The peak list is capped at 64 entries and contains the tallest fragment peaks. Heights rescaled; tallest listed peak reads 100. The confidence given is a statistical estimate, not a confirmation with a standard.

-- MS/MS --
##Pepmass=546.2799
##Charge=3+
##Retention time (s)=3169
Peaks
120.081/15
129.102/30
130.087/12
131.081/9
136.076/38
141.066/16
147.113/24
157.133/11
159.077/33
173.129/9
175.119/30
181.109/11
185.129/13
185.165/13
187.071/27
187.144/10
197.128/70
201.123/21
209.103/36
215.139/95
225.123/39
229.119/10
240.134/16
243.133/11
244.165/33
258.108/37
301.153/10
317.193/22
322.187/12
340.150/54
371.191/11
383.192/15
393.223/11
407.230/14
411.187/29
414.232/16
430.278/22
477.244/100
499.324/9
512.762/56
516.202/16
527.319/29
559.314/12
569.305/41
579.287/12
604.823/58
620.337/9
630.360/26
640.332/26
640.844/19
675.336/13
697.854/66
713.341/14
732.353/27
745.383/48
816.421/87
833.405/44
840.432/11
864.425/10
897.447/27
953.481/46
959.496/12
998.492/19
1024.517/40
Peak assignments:
internal-AI-CO: 157.133
internal-DA-CO: 159.077
y1: 175.119
internal-AH-CO: 181.109
internal-AI: 185.129
internal-DA: 187.071
internal-LD-CO: 201.123
internal-AH: 209.103
a2: 215.139
b2-H2O: 225.123
internal-LD: 229.119
b2: 243.133
internal-DAA: 258.108
y3: 317.193
internal-IAH: 322.187
b3-H2O: 340.150
internal-LDAA: 371.191
internal-AIAH: 393.223
b4-H2O: 411.187
y4: 430.278
y9++: 477.244
y10++: 512.762
y5: 559.314
y11++: 569.305
y12++: 604.823
y6: 630.360
y14++: 697.854
y7: 745.383
y8: 816.421
y9: 953.481
y10: 1024.517
Plausible peptides:
- ELDAAIAHADAEIAAR, 99%
Molecular formula: C69H113N21O25 | Calculated mass: 1635.8216 Da | Explained intensity: 63% | Backbone bonds with an ion: 12 of 15 | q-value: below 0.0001 | Protein match: ATP synthase subunit b (atpF, A1B617) | Taxon: Paracoccus denitrificans | Measured neutral mass: 1635.818 Da

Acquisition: Species: Paracoccus denitrificans SD1. The digest was prepared with trypsin. Fragmentation by HCD; spectra measured on Orbitrap Exploris 480.